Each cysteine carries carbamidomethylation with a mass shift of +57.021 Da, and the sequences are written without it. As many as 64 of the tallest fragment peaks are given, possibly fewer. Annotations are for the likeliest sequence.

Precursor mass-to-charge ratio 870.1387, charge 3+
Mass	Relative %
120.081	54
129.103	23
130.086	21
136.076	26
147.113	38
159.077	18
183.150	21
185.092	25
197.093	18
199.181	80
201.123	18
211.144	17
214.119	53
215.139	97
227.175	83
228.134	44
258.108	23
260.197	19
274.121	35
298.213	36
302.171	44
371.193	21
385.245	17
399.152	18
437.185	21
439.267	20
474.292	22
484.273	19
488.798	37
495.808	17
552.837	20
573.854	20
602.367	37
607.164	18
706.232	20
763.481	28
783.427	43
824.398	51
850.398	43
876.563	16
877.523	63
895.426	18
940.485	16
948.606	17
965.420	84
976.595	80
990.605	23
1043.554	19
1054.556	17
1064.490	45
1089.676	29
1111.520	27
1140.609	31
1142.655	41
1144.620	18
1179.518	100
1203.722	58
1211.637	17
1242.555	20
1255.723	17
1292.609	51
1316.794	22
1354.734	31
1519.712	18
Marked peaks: 147.11 [y1 +K] | 260.20 [y2 +I] | 474.29 [y4 +DV] | 302.17 [y5²⁺ +E] | 850.40 [y7 +CS] | 965.42 [y8 +D] | 1064.49 [y9 +V] | 1179.52 [y10 +D] | 1292.61 [y11 +L] | 1519.71 [y14 +GGL] | 214.12 [b2 +VN] | 877.52 [b8] | 439.27 [b8²⁺] | 976.60 [b9 +V] | 488.80 [b9²⁺] | 1089.68 [b10 +I] | 573.85 [b11²⁺ +G] | 1203.72 [b12 +G] | 602.37 [b12²⁺] | 1316.79 [b13 +L] | 129.10 [y1-H2O] | 130.09 [y1-NH3] | 1140.61 [y21-H2O²⁺] | 197.09 [b2-NH3] | 183.15 [internal LP-CO] | 185.09 [internal PS] | 199.18 [internal LL-CO] | 211.14 [internal LP] | 227.18 [internal LL] | 228.13 [internal IGG]
Match: VNPSRLPIVIGGLLDVDCSEDVIK
Confidence: firm, 99%
Lower-ranked matches: nothing close
Mods: only the fixed ones
Elemental formula: C114H194N30O37S
Error: +0.0 ppm
Share of listed intensity explained: 58%
Measured neutral mass: 2607.394 Da

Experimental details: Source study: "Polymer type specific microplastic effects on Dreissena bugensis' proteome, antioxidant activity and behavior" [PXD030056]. The sample was sourced from Dreissena rostriformis bugensis. Conditions of this sample: material: digestive gland. The digest was prepared with trypsin. The peptides were measured on Q Exactive HF-X.